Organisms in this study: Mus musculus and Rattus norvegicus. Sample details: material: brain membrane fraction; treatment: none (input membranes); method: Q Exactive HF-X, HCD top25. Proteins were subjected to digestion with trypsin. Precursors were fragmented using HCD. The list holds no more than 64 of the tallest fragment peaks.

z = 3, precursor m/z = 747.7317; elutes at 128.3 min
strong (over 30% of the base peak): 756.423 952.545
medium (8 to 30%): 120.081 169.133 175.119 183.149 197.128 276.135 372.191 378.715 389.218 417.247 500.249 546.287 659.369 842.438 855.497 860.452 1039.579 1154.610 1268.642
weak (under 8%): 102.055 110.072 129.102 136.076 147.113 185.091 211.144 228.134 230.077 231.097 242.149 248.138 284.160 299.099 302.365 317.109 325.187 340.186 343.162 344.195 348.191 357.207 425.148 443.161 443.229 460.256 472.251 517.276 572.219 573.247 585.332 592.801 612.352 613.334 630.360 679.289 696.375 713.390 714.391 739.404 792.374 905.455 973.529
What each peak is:
mz,ion
175.119,y1 +R
417.247,y3 +LE
546.287,y4 +E
659.369,y5 +L
756.423,y6 +P
378.715,y6²⁺
855.497,y7 +V
952.545,y8 +P
1039.579,y9 +S
1154.610,y10 +D
1268.642,y11 +N
276.135,b2 +QF
389.218,b3 +I
460.256,b4 +A
517.276,b5 +G
630.360,b6 +L
860.452,b8 +TE
973.529,b9 +L
739.404,y6-NH3
372.191,b3-NH3
443.229,b4-NH3
500.249,b5-NH3
612.352,b6-H2O
613.334,b6-NH3
713.390,b7-H2O
842.438,b8-H2O
248.138,a2
169.133,internal PV-CO
183.149,internal PL-CO
185.091,internal SP
197.128,internal PV
211.144,internal PL
228.134,internal LN
230.077,internal ND
231.097,internal TE
242.149,internal IAG
284.160,internal SPV
299.099,internal NDS-H2O
317.109,internal NDS
340.186,internal PLE
343.162,internal LND
102.055,immonium E
120.081,immonium F
Match: QFIAGLTELNDSPVPLELER
Chance of being right: 99%
Modified residues: none
Elemental formula: C100H161N25O33
Calculated mass: 2240.1689 Da
Mass error: +2.0 ppm
Bonds covered: 16 of 19
Neutral mass: 2240.173 Da
Order taken from the database: Q1-F2, T7-E8, L18-E19